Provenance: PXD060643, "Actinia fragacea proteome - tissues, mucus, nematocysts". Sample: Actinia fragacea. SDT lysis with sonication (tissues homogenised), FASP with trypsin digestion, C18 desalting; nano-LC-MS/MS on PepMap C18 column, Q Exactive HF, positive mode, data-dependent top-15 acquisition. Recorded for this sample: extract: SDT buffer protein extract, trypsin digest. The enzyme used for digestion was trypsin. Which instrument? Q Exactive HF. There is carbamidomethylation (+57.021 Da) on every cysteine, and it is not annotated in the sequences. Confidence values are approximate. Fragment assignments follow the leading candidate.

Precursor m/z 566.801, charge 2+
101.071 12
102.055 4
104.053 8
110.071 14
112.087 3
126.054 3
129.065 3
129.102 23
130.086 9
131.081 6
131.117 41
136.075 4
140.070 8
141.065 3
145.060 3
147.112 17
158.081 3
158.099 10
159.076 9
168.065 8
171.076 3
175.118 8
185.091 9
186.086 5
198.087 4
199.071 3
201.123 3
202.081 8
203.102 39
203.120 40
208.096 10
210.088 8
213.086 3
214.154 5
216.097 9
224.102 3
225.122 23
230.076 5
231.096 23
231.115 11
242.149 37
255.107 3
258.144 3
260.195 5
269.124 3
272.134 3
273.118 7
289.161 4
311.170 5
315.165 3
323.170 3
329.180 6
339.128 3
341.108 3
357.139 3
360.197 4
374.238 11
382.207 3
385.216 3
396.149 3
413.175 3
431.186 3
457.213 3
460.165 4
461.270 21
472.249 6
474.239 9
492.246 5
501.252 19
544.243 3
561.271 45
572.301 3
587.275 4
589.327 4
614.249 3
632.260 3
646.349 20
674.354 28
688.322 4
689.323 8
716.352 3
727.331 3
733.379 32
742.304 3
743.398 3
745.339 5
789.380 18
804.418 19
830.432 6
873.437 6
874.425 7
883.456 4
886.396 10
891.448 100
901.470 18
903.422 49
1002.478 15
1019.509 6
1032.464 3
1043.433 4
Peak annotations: 147.112 (y1), 260.195 (y2), 374.238 (y3), 461.270 (y4), 589.327 (y5), 646.349 (y6), 733.379 (y7), 804.418 (y8), 891.448 (y9), 1019.509 (y10), 242.149 (b2), 329.180 (b3), 129.102 (y1-H2O), 130.086 (y1-NH3), 572.301 (y5-NH3), 315.165 (y6-NH3²⁺), 716.352 (y7-NH3), 873.437 (y9-H2O), 874.425 (y9-NH3), 1002.478 (y10-NH3), 501.252 (y10-H2O²⁺), 225.122 (b2-NH3), 311.170 (b3-H2O), 382.207 (b4-H2O), 214.154 (a2), 198.087 (ASG-H2O internal), 216.097 (ASG internal), 255.107 (SGQ-H2O internal), 273.118 (SGQ internal), 101.071 (Imm-Q)
Candidates, best first:
#1 IQSASGQSNLK | 99%
PTMs: none
Chemical formula: C46H81N15O18
Theoretical neutral mass: 1131.5884 Da
Matched intensity: 42%
Backbone bonds with an ion: 10 of 10
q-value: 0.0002
From protein: Retinal dehydrogenase 1-like (LOC116308659, A0A6P8J5M4)
Neutral mass: 1131.587 Da
Cleavage: one end was not made by the enzyme
Order not fixed by the main ion series: none